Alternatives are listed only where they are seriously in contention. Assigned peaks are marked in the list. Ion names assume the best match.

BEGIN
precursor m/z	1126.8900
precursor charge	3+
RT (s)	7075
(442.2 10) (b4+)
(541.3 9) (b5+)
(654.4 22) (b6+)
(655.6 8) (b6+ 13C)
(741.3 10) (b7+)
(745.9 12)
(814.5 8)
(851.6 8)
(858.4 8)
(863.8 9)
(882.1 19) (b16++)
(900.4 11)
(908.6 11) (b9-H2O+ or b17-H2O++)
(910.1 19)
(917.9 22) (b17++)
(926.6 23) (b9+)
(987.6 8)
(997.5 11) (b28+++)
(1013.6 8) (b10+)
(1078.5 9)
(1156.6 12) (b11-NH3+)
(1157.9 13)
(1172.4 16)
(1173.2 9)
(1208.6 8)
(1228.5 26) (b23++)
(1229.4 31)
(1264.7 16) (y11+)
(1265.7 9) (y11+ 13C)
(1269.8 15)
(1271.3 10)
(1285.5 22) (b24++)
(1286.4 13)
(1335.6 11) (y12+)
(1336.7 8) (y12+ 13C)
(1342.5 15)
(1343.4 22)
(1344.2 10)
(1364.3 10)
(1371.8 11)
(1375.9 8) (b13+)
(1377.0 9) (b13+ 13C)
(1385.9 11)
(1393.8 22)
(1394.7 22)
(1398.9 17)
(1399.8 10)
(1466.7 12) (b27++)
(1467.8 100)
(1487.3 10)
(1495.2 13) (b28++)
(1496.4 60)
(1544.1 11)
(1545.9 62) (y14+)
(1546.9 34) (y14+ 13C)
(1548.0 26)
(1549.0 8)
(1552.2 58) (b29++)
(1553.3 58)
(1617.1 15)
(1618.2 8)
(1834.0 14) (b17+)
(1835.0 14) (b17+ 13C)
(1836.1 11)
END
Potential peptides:
1. PSEKVISNASC[Carbamidomethyl]TTNC[Carbamidomethyl]LAPLAKVINDTFGIEE	99%
Theoretical neutral mass: 3377.6483 Da
Precursor error: -0.0 ppm
Intensity explained: 42%
Bonds covered: 16 of 30
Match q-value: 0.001
Peptide ends: one end was not made by the enzyme
Residues whose order the peaks leave open: P1-K4, N8-A9, C11-T13, N14-L16, P18-L19, K21-I23, D25-F27

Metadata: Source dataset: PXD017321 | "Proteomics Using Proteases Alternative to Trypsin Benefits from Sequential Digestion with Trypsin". Sample: Schizosaccharomyces pombe OY26. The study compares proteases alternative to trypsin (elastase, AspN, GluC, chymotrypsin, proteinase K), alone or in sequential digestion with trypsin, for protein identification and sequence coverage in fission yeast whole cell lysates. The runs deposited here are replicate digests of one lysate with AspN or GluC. Sample conditions: strain: oy26; material: whole cell lysate; extract: in-gel digest with GluC. Peptides were generated by digestion with Glu-C. Spectra were recorded on LTQ Orbitrap Elite using CID fragmentation. Fragment tolerance: 0.5 m/z.